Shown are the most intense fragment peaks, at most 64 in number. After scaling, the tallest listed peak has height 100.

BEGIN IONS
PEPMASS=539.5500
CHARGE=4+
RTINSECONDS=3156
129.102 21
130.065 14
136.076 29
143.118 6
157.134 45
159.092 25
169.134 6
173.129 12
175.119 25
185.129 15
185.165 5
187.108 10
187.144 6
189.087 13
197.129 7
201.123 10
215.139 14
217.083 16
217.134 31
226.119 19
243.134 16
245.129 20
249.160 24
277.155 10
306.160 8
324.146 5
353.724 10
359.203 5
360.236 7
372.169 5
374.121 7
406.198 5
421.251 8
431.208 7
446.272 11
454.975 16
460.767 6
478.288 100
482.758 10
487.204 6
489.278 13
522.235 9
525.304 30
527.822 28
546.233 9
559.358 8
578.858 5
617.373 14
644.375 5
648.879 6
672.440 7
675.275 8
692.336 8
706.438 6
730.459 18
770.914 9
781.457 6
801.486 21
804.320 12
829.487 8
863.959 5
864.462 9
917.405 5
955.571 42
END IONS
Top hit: ALPFWN[Deamidated]EEIVPQIKEGKR - moderate or ALPFWNEEIVPQIKEGKR via the M+1 peak - very low
The extra dalton could be deamidation or an isotope peak.
Observed mass: 2154.171 Da
Peak annotations (first sequence):
| m/z | ion |
|---|---|
| 157.13 | a2 |
| 159.09 | imm W |
| 175.12 | y1 |
| 185.13 | b2 |
| 360.24 | y3 |
| 374.12 | int. N[Deamidated]EE |
| 421.25 | y7-NH3++ |
| 431.21 | int. PFW |
| 478.29 | y8++ |
| 487.20 | int. N[Deamidated]EEI |
| 489.28 | y4 |
| 527.82 | y9++ |
| 546.23 | int. PFWN[Deamidated] |
| 617.37 | y5 |
| 675.28 | int. PFWN[Deamidated]E |
| 730.46 | y6 |
| 770.91 | y13++ |
| 804.32 | int. PFWN[Deamidated]EE |
| 863.96 | y14++ |
| 864.46 | y14++ isotope |
| 955.57 | y8 |

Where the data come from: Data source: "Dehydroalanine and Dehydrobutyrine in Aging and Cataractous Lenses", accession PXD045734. Sampled organism(s): Homo sapiens. Experimental condition: material: lens fiber cells; extract: urea-insoluble fraction; lens region: outer nucleus. The digestion used trypsin. Setup: Q Exactive, HCD.